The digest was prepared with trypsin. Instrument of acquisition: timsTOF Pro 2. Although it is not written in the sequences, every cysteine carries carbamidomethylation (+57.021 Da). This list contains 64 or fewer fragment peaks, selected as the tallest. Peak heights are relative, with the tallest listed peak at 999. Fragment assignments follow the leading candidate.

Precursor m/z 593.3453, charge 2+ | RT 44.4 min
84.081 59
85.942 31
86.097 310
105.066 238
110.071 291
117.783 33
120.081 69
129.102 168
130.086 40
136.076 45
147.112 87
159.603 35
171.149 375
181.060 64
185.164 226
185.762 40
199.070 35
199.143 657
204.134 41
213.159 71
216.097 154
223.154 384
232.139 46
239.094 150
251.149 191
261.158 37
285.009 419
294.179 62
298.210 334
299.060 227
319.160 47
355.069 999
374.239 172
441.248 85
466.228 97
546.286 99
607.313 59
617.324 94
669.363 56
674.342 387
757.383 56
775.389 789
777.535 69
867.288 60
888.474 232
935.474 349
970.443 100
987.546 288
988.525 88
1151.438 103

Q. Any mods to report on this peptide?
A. Yes. Present: deamidation on N9.

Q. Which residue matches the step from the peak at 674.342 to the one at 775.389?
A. The interval measures 101.047 and matches threonine (T), residue mass 101.048.

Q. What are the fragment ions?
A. y1 147.112 | y2 204.134 | y4 374.239 | y6 546.286 | y7 617.324 | y8 674.342 | y9 775.389 | y10 888.474 | y11 987.546 | b2 199.143 | b3 298.210 | y1-H2O 129.102 | y1-NH3 130.086 | y9-H2O 757.383 | a2 171.149 | int VI-CO 185.164 | int VI 213.159 | K-NH3 immonium 84.081 | L/I immonium 86.097

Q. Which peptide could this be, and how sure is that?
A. VVVITGAGN[+0.9840]GLGK, very strong

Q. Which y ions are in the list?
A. y1, y2, y4, y6, y7, y8, y9, y10 and y11.

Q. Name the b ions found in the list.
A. b2 and b3.

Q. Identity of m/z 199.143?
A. The ion observed at m/z 199.143 is b2. It represents the first 2 residues (VV), charge 1+.

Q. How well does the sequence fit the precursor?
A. From the calculated m/z, 593.3455, an error of -0.4 ppm follows.